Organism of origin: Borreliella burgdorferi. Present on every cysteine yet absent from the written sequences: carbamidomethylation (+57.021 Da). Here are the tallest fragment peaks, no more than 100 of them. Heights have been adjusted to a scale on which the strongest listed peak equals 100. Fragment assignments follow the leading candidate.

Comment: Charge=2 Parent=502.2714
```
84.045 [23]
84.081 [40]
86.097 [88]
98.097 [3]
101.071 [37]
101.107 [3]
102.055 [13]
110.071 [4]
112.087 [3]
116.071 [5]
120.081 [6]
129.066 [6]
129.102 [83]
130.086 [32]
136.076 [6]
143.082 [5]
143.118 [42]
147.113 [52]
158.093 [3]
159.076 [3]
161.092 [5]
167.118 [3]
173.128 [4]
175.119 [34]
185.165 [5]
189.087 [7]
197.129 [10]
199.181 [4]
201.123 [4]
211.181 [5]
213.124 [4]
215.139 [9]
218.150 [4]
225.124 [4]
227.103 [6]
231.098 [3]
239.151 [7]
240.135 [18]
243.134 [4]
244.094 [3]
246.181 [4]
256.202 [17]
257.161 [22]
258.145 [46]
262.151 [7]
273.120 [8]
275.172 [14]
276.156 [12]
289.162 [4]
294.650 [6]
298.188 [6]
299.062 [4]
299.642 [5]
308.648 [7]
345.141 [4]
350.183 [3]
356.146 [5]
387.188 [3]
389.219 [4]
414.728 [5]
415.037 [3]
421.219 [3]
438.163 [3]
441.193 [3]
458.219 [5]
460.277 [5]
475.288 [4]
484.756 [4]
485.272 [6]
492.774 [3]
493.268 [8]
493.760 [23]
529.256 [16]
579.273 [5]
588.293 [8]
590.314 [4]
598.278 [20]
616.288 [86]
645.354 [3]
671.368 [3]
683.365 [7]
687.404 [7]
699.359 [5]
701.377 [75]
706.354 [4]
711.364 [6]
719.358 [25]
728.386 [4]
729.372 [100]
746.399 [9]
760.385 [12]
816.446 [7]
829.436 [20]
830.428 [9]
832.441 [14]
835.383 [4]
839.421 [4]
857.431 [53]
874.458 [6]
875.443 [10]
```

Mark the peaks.
84.045 is imm. Q-NH3, 84.081 is imm. K-NH3, 86.097 is imm. L/I, 101.071 is imm. Q, 101.107 is imm. K, 102.055 is a1, 129.102 is y1-H2O, 130.086 is y1-NH3, 147.113 is y1, 173.128 is int(SL-CO), 201.123 is int(SL), 240.135 is b2-H2O, 257.161 is y2-H2O, 258.145 is b2, 275.172 is y2, 299.642 is b6-H2O++, 308.648 is b6++, 475.288 is y4, 493.268 is precursor-H2O++, 493.760 is precursor-NH3++, 529.256 is b5, 588.293 is a6, 590.314 is y5, 598.278 is b6-H2O, 616.288 is b6, 671.368 is y6-H2O, 701.377 is a7, 711.364 is b7-H2O, 728.386 is y7-H2O, 729.372 is b7, 746.399 is y7, 829.436 is a8, 830.428 is a8 isotope, 839.421 is b8-H2O, 857.431 is b8

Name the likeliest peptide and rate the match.
(ac)-SKGVDSLQK
Estimated confidence: high

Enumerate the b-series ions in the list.
b2, b5, b6, b7 and b8.

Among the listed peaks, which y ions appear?
y1, y2, y4, y5 and y7.